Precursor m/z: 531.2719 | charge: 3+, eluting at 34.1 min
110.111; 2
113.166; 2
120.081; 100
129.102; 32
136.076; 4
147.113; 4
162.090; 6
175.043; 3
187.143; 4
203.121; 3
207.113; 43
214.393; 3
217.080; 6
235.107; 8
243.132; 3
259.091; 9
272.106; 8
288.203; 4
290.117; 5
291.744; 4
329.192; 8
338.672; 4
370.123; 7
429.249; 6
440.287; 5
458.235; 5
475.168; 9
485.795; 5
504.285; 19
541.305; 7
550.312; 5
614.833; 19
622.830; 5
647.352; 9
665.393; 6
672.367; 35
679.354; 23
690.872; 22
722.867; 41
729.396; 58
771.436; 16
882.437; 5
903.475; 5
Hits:
1. FSEEELKPQPM(ox)IK - 70%
2. FSEEELKPQPIM(ox)K - 30%
Ions assigned, assuming the first:
120.081 → Imm-F
129.102 → y1-H2O
147.113 → y1
207.113 → a2
217.080 → int. SE
235.107 → b2
243.132 → int. EL
259.091 → int. EE
429.249 → y7++
440.287 → y4-CH4SO
475.168 → int. SEEE
485.795 → y8++
504.285 → y4
541.305 → y9-H2O++
550.312 → y9++
614.833 → y10++
647.352 → y11-CH4SO++
665.393 → y6-CH4SO
679.354 → y11++
690.872 → y12-CH4SO++
722.867 → y12++
729.396 → y6

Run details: Derived from Homo sapiens. Digestion: trypsin. Acquired with HCD fragmentation.